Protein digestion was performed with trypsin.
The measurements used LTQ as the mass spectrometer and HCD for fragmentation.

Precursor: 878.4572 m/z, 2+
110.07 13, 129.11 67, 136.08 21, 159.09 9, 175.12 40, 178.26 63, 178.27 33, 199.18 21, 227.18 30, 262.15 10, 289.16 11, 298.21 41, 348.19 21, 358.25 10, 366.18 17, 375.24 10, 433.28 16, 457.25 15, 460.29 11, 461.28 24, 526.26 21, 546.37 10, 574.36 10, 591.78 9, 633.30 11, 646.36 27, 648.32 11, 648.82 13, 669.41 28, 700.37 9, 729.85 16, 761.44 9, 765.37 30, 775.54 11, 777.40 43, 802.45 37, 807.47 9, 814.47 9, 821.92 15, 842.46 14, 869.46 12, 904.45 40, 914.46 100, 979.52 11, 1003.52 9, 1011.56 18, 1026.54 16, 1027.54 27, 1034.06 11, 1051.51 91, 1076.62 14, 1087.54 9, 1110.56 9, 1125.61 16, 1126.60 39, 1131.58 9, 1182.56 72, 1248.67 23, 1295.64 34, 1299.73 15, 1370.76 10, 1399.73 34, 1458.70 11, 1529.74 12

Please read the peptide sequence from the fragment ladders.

The precursor m/z of 878.4572 at charge 2+ translates to a neutral mass of 1754.900 Da.

y ladder as read from the C-terminus, with water plus a proton (19.018) as the base:
y1 175.12: +156.10 = R
y2 262.15: +87.03 = S
y4 460.29: +198.14 = a gap consistent with V + V
y? 646.36: +186.07 = a mass that would fit W, or A + D, or E + G
y? 777.40: +131.04 = M
y? 914.46: +137.06 = H
y? 1051.51: +137.05 = H
y? 1182.56: +131.05 = M
y? 1295.64: +113.08 = L/I
y? 1458.70: +163.06 = Y
y? 1529.74: +71.04 = A
Spacing between the final y ion and MH+: 226.17 = a gap consistent with L/I + L/I

Beginning at a proton (1.007), read the b ions from the N-terminus:
b2 227.18: +226.17 = a gap consistent with L/I + L/I
b3 298.21: +71.03 = A
b4 461.28: +163.07 = Y
b5 574.36: +113.08 = L/I
b7 842.46: +268.10 = a mass that would fit H + M
b8 979.52: +137.06 = H
b9 1110.56: +131.04 = M

Putting the steps together: [226.17]AYLMHHM[186.07][198.14]SR. This is not a full sequence. I and L are not distinguished.

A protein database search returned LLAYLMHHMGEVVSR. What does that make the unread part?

LL accounts for the 226.17 gap (calc. 226.168).
GE accounts for the 186.07 gap (calc. 186.064).
VV accounts for the 198.14 gap (calc. 198.137).
Total: 1754.896 Da calculated, 1754.900 Da from the precursor.

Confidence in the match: secure, 99%
Matched peaks: y8 (914.46), y9 (1051.51), y10 (1182.56), y7 (777.40), b3 (298.21), y1 (175.12), y11 (1295.64), b2 (227.18), y13^2+ (765.37), y6 (646.36), b4 (461.28), immonium Y (136.08), a2 (199.18), internal-LAY (348.19), y9^2+ (526.26), a4 (433.28), y12^2+ (729.85), y14^2+ (821.92), b7 (842.46), b11^2+ (648.82), immonium H (110.07), y13 (1529.74), y4 (460.29), b8 (979.52), y12 (1458.70), y11^2+ (648.32), y2 (262.15), b5 (574.36), a5 (546.37), y10^2+ (591.78), b9 (1110.56), a7 (814.47)